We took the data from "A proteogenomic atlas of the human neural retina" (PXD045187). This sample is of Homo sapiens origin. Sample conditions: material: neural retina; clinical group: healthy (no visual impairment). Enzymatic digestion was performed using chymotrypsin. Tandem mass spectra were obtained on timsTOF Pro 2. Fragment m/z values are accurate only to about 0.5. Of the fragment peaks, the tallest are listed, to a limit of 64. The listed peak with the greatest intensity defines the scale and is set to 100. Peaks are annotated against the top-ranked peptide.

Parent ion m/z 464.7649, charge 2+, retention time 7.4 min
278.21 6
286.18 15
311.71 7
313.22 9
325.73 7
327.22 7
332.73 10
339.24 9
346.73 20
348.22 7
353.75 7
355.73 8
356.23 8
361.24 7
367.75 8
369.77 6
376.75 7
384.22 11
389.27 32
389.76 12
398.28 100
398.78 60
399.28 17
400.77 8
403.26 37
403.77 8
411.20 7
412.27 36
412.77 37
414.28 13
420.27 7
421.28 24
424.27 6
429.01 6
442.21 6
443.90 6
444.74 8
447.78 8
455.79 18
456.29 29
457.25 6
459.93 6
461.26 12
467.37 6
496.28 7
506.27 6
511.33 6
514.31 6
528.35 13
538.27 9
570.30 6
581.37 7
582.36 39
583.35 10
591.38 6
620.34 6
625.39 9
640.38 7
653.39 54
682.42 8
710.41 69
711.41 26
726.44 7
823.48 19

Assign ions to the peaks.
{"b(2)+": 286.18, "b(3)+": 414.28, "b(4)+": 511.33, "b(5)+": 582.36, "b(6)+": 653.39, "b(7)+": 710.41, "b(7)++": 355.73, "b(8)+": 823.48, "b(8)++": 412.27, "a(7)+": 682.42, "y(7)-H2O+ or a(6)+": 625.39, "parent-H2O++": 455.79, "b(5)+ isotope": 583.35, "b(7)+ isotope": 711.41}

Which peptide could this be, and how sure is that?
ERKPAAGLS
Estimated probability: 99%

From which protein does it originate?
Reticulon-4 (RTN4, Q9NQC3), residues 56 to 64.

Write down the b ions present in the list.
b2, b3, b4, b5, b6, b7 and b8.

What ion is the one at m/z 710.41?
m/z 710.41, ion b(7)+, the first 7 residues (ERKPAAG), charge 1+.